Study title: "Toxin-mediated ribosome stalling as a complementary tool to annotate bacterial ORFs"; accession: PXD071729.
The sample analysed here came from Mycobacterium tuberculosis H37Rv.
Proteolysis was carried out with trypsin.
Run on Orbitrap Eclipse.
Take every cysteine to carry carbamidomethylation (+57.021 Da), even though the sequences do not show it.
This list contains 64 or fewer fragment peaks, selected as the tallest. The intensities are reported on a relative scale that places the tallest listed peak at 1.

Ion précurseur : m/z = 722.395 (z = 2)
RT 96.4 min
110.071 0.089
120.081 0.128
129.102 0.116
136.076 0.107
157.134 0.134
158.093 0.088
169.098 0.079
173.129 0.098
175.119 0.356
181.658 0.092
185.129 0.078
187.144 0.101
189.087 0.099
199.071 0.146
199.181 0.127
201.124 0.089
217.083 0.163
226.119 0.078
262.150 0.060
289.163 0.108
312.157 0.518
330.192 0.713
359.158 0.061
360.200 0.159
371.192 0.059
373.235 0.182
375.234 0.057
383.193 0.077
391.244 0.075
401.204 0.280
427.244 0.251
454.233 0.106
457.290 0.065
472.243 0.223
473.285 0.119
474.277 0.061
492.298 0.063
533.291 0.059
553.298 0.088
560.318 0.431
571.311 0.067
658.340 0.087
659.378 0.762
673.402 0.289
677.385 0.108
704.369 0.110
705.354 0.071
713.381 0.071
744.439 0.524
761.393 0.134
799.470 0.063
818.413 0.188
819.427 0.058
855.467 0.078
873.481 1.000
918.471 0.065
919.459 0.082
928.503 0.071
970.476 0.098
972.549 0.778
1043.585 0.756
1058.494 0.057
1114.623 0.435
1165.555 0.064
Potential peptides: {"DTLAAVEAISIAGGR": 0.99}
PTMs: none | Elemental formula: C61H106N18O22 | Calculated mass: 1442.7729 Da | Explained intensity: 61% | Backbone bonds with an ion: 12 of 14 | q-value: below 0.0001 | Species: Mycobacterium tuberculosis | Measured neutral mass: 1442.775 Da
Peak assignments: 157.134: int LA-CO | 158.093: y1-NH3 | 173.129: int IS-CO | 175.119: y1 | 185.129: int LA | 189.087: a2 | 199.071: b2-H2O | 201.124: int IS | 217.083: b2 | 289.163: y3 | 312.157: b3-H2O | 360.200: y4 | 371.192: int AAVE | 383.193: b4-H2O | 401.204: b4 | 454.233: b5-H2O | 472.243: b5 | 473.285: y5 | 553.298: b6-H2O | 560.318: y6 | 571.311: b6 | 673.402: y7 | 744.439: y8 | 855.467: y9-H2O | 873.481: y9 | 972.549: y10 | 1043.585: y11 | 1114.623: y12